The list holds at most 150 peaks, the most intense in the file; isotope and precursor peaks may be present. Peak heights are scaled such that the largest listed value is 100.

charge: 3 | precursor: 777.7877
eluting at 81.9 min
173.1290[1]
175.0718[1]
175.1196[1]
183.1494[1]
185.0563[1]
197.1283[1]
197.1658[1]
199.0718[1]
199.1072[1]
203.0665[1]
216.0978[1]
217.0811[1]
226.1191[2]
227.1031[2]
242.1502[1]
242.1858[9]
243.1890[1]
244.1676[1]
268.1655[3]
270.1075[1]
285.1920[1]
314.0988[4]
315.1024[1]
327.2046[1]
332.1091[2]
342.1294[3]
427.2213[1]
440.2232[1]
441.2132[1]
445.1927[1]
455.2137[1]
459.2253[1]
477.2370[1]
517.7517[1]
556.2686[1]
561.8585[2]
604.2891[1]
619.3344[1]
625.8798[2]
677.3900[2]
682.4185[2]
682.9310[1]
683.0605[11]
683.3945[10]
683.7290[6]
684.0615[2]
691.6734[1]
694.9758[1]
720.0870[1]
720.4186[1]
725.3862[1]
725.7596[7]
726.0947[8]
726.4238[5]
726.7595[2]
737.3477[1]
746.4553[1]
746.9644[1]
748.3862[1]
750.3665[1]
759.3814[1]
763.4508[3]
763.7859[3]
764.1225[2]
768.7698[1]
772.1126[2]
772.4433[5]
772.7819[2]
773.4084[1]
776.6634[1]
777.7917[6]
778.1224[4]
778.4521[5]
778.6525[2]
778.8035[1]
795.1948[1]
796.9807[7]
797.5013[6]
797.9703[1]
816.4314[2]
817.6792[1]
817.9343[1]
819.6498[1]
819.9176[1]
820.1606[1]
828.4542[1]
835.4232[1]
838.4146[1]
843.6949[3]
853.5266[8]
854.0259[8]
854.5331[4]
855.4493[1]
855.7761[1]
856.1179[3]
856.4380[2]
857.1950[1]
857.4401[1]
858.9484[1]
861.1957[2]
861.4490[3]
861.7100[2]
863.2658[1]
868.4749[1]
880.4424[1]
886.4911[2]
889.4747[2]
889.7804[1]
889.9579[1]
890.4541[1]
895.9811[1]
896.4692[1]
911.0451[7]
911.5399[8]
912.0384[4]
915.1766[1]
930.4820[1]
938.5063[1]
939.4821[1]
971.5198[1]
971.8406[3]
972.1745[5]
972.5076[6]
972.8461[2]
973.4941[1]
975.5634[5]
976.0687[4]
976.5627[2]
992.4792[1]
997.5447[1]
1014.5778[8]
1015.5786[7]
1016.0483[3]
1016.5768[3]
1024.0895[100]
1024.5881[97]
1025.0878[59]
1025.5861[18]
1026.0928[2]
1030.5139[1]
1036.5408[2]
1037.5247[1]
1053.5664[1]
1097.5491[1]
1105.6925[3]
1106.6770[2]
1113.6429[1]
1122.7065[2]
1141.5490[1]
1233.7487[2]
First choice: [+43.0058]-LKPEDITQIQPQQLVLRLR (secure, 99%)
Modifications: carbamylation on the N-terminus | Elemental formula: C103H179N31O30 | Precursor mass error: -0.9 ppm | Intensity explained: 74% | Cleavages seen: 11 of 18
Peak assignments:
  175.1196 y1
  199.1072 internal PE-CO
  226.1191 internal QP
  227.1031 internal PE
  242.1502 internal QI
  268.1655 b2-NH3
  285.1920 b2
  342.1294 internal PED
  455.2137 internal PEDI
  561.8585 y9^2
  625.8798 y10^2
  682.4185 y11^2
  683.0605 y17^3
  683.3945 y17^3 iso1
  683.7290 y17^3 iso2
  684.0615 y17^3 iso3
  725.7596 y18^3
  726.0947 y18^3 iso1
  726.4238 y18^3 iso2
  726.7595 y18^3 iso3
  746.4553 y12^2
  772.1126 parent-NH3^3
  772.4433 parent-NH3^3 iso1
  772.7819 parent-NH3^3 iso2
  773.4084 b13-NH3^2
  777.7917 parent^3
  778.1224 parent^3 iso1
  778.4521 parent^3 iso2
  796.9807 y13^2
  853.5266 y14^2
  854.0259 y14^2 iso1
  854.5331 y14^2 iso2
  911.0451 y15^2
  911.5399 y15^2 iso1
  912.0384 y15^2 iso2
  975.5634 y16^2
  976.0687 y16^2 iso1
  976.5627 y16^2 iso2
  1024.0895 y17^2
  1024.5881 y17^2 iso1
  1025.0878 y17^2 iso2
  1025.5861 y17^2 iso3
  1105.6925 y9-NH3
  1122.7065 y9
  1233.7487 y10-NH3

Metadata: This one is from Homo sapiens. Sample conditions: strain: U2OS; treatment: untreated; time: 0 h; extract: His10-SUMO-2 conjugate purification (denaturing). The proteins were cleaved with trypsin. Acquired with HCD fragmentation.